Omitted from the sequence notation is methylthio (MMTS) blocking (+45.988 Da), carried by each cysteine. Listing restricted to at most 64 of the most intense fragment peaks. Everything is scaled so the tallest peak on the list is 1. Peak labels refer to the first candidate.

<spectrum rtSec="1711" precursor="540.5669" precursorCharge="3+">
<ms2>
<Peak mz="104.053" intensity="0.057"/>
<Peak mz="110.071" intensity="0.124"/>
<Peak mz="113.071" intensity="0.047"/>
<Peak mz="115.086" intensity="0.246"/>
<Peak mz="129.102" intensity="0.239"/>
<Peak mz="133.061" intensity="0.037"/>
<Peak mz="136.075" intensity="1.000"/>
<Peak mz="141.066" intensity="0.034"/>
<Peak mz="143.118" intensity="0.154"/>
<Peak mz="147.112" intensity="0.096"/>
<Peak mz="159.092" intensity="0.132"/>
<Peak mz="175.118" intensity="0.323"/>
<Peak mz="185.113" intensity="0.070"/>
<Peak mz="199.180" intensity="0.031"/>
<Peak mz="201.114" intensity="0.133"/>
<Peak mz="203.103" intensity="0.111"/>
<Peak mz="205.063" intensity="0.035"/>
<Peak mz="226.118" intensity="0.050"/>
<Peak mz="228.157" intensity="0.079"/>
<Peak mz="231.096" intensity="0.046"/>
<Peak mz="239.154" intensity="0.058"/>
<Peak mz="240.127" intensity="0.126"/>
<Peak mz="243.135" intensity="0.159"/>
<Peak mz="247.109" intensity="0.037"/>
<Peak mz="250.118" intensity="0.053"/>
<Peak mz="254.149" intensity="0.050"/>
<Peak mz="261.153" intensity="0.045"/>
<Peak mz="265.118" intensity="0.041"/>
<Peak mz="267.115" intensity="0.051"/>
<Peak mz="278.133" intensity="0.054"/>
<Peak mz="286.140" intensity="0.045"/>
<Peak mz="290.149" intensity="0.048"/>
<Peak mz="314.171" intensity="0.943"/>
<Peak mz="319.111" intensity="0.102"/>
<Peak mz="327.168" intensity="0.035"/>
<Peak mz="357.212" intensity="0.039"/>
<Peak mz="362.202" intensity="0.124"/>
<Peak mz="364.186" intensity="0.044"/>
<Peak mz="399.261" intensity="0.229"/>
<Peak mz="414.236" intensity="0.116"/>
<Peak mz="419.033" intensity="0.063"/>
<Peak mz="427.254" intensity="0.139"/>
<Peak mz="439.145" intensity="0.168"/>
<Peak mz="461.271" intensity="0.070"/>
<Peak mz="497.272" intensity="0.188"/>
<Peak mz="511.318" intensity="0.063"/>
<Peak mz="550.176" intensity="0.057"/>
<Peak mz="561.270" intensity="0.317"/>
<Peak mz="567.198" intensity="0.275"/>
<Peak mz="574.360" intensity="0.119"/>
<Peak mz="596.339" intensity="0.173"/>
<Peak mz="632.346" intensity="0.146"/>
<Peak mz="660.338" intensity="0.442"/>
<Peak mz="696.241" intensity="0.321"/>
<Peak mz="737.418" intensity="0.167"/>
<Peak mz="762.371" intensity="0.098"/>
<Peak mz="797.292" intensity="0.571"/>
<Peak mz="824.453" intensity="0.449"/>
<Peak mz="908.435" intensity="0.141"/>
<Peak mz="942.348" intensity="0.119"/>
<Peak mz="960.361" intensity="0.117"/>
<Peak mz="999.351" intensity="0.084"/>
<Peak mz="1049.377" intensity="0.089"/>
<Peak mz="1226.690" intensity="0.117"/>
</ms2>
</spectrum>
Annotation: 175.118 [y1 +R]; 290.149 [y2 +D]; 439.145 [y3 +C]; 567.198 [y4 +Q]; 696.241 [y5 +E]; 797.292 [y6 +T]; 960.361 [y7 +Y]; 357.212 [b3 +KDI]; 414.236 [b4 +G]; 561.270 [b5 +M(ox)]; 660.338 [b6 +V]; 550.176 [y4-NH3]; 942.348 [y7-H2O]; 226.118 [b2-H2O]; 497.272 [b5-CH4SO]; 596.339 [b6-CH4SO]; 632.346 [a6]; 203.103 [internal-TE-CO]; 205.063 [internal-GM(ox)]; 231.096 [internal-TE]; 247.109 [internal-YT-H2O]; 265.118 [internal-YT]; 286.140 [internal-DIG]; 364.186 [internal-VYT]; 104.053 [immonium M]; 136.075 [immonium Y]
Best match: KDIGM(ox)VYTEQCDR
Conf.: high
Mods: oxidation on M5
Elemental formula: C65H106N18O24S3
Theoretical neutral mass: 1618.6789 Da
Backbone bonds with an ion: 10 of 12
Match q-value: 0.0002
Precursor neutral mass: 1618.679 Da

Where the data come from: Organism of origin: Acipenser baerii. The peptides come from proteins digested with trypsin. The instrument used was Orbitrap Exploris 480.